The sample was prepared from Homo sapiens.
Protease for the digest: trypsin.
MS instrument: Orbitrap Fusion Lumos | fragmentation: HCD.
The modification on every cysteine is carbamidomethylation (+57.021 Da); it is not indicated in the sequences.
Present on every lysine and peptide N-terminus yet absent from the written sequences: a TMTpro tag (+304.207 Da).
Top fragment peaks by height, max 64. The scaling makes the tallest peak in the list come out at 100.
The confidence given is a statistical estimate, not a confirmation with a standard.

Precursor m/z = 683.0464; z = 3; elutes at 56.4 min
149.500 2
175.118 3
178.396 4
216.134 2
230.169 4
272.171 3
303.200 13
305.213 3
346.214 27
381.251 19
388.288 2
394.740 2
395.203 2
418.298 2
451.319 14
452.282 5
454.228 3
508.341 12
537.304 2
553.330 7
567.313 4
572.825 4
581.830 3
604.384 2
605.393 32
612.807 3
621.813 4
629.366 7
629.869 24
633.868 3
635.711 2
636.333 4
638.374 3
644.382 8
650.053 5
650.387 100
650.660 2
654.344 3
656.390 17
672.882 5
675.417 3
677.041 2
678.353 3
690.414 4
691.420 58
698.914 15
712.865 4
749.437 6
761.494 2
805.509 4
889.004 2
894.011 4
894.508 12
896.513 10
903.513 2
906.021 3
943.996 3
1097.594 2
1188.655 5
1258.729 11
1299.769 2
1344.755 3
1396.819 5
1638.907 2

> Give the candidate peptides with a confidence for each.
* RFT(+79.97)PPSTALSPGK (confidence 0.99)

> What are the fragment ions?
303.200 (y(3)++) | 305.213 (tag ion) | 346.214 (b(3)-H3PO4++) | 394.740 (b(4)-H3PO4++) | 395.203 (b(3)++) | 451.319 (y(1)) | 454.228 (PPSTA internal) | 508.341 (y(2)) | 537.304 (b(7)-H3PO4++) | 567.313 (PPSTAL internal) | 572.825 (b(8)-H3PO4++) | 605.393 (y(3)) | 612.807 (b(8)-H2O++) | 621.813 (b(8)++) | 629.366 (b(9)-H3PO4++) | 629.869 (y(10)++) | 650.387 (p-H3PO4+++) | 672.882 (b(10)-H3PO4++) | 677.041 (p-H2O+++) | 678.353 (b(9)++) | 691.420 (b(3)-H3PO4) | 712.865 (b(10)-H2O++) | 805.509 (y(5)) | 1258.729 (y(10)) | 1344.755 (b(10)-H3PO4)

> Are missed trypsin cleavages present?
Count: 1. Location: after R1.

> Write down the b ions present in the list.
b3, b8 and b9.

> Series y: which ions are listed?
y1, y2, y3, y5 and y10.